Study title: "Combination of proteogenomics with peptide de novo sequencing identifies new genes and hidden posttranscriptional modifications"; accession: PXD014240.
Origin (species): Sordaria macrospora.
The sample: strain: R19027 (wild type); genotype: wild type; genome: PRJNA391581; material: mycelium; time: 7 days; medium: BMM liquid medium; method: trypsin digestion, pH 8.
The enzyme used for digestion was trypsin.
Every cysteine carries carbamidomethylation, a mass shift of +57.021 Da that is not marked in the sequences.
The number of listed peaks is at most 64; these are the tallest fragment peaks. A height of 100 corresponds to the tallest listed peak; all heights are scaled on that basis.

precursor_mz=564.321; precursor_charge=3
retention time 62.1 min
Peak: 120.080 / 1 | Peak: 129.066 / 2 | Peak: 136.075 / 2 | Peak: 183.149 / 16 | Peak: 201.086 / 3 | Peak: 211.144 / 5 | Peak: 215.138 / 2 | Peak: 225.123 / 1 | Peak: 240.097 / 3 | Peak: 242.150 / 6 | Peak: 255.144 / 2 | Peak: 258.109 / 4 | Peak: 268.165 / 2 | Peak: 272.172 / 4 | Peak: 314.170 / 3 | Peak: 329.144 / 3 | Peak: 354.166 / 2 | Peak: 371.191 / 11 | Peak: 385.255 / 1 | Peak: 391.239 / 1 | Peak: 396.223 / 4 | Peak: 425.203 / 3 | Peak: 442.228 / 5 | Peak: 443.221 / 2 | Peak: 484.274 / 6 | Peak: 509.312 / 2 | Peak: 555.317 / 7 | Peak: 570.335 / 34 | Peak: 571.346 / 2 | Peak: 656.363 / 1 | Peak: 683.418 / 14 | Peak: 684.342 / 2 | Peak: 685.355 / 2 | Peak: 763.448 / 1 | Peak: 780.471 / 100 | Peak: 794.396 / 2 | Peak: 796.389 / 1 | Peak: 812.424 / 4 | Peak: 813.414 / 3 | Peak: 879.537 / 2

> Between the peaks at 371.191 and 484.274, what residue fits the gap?
The residue mass of leucine or isoleucine (L/I) is 113.084, which matches the gap of 113.083.

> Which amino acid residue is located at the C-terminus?
R = arginine.

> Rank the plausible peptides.
IQELAEQVPIGQIPR
Assignment confidence: firm
Other possibilities: none in contention

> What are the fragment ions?
y2 272.172
y3 385.255
y5 570.335
y6 683.418
y7 780.471
y8 879.537
b2 242.150
b3 371.191
b4 484.274
b5 555.317
y2-NH3 255.144
y7-NH3 763.448
b2-NH3 225.123
b3-NH3 354.166
b7-H2O 794.396
internal PI-CO 183.149
internal AE 201.086
internal PI 211.144
internal QE-H2O 240.097
internal QE 258.109
internal PIG 268.165
internal ELA 314.170
internal AEQ 329.144
internal PIGQ 396.223
internal QELA 442.228

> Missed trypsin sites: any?
No missed cleavages.

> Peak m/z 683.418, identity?
The peak at m/z 683.418 comes from y6, that is, the last 6 residues (IGQIPR), charge 1+.

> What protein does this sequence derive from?
DNA replication licensing factor MCM7 (MCM7, A0A8S8ZTP9), residues 298 to 312.